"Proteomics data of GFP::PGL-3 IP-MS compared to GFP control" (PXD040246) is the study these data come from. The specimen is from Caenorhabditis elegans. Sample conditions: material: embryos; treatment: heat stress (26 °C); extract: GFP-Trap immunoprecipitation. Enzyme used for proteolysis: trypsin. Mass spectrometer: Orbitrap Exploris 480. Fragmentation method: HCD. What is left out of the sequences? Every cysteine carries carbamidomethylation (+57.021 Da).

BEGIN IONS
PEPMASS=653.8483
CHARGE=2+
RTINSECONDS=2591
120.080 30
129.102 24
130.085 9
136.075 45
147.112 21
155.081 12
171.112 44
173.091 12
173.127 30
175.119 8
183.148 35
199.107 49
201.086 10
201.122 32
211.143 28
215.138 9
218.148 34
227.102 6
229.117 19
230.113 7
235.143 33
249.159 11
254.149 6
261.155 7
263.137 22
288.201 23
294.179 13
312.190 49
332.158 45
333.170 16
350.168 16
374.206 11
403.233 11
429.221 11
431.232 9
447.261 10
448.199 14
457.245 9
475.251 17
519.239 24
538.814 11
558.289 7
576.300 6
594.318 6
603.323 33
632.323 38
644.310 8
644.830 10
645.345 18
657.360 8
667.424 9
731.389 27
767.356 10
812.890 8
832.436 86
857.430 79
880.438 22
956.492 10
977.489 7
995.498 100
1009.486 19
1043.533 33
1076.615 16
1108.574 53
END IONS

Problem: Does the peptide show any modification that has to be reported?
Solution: No.

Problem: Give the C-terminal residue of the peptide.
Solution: Residue: lysine (K).

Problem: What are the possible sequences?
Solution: TPLYTVLADDAK
Match confidence: 99%

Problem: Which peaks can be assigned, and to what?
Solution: 129.102 -> y(1)-H2O, 130.085 -> y(1)-NH3, 136.075 -> imm Y, 147.112 -> y(1), 171.112 -> a(2), 183.148 -> int. PL-CO, 199.107 -> b(2), 201.122 -> y(2)-NH3, 211.143 -> int. PL, 218.148 -> y(2), 294.179 -> b(3)-H2O, 312.190 -> b(3), 374.206 -> int. PLY, 447.261 -> a(4), 448.199 -> y(4), 457.245 -> b(4)-H2O, 475.251 -> b(4), 519.239 -> y(5), 558.289 -> b(5)-H2O, 576.300 -> b(5), 594.318 -> y(11)-H2O²⁺, 603.323 -> y(11)²⁺, 632.323 -> y(6), 657.360 -> b(6)-H2O, 731.389 -> y(7), 832.436 -> y(8), 977.489 -> y(9)-H2O, 995.498 -> y(9), 1108.574 -> y(10)

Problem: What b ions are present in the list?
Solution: b2, b3, b4 and b5.

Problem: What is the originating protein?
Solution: Argonaute protein wago-4 (wago-4, O62275), residues 868 to 879.

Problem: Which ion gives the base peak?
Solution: m/z 995.498, ion y(9), the last 9 residues (YTVLADDAK), charge 1+.

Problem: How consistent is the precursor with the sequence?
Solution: The error is +0.3 ppm, given a calculated m/z of 653.8481.